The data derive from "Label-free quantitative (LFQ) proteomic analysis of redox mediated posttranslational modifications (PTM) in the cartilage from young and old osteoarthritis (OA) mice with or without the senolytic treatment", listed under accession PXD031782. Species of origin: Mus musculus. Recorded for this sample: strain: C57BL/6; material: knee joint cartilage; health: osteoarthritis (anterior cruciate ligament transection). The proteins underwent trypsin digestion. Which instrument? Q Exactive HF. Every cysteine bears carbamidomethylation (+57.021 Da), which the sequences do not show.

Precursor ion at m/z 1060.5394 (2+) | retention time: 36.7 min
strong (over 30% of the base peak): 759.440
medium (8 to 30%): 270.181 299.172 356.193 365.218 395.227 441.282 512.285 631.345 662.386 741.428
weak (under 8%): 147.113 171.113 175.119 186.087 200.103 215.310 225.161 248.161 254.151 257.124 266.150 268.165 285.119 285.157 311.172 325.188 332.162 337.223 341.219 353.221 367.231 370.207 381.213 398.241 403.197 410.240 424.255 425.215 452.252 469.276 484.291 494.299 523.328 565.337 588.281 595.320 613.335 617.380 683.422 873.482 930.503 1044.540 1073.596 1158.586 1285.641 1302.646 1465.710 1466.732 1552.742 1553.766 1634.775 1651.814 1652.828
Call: VAQGIVSYGSNNGNPPAVFTK, confident, 99%
Modifications: none
Theoretical neutral mass: 2119.0698 Da
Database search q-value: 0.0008
Assigned peaks: 759.44: y(7); 395.23: y(3); 365.22: internal PPAV; 299.17: b(3); 356.19: b(4); 741.43: y(7)-H2O; 662.39: y(6); 441.28: a(5); 270.18: internal GIV; 512.29: internal PPAVF; 1302.65: y(13); 494.30: y(4); 469.28: b(5); 1552.74: y(15); 248.16: y(2); 266.15: internal PPA; 1652.83: y(16) isotope; 257.12: internal AQG; 613.34: internal PPAVFT; 370.21: internal AQGI; 200.10: internal AQ; 171.11: b(2); 930.50: y(9); 147.11: y(1); 186.09: internal QG; 1651.81: y(16); 873.48: y(8); 1465.71: y(14); 1634.78: y(16)-NH3; 398.24: internal QGIV; 565.34: y(5); 1044.54: y(10); 268.17: internal PAV; 1158.59: y(11); 452.25: b(5)-NH3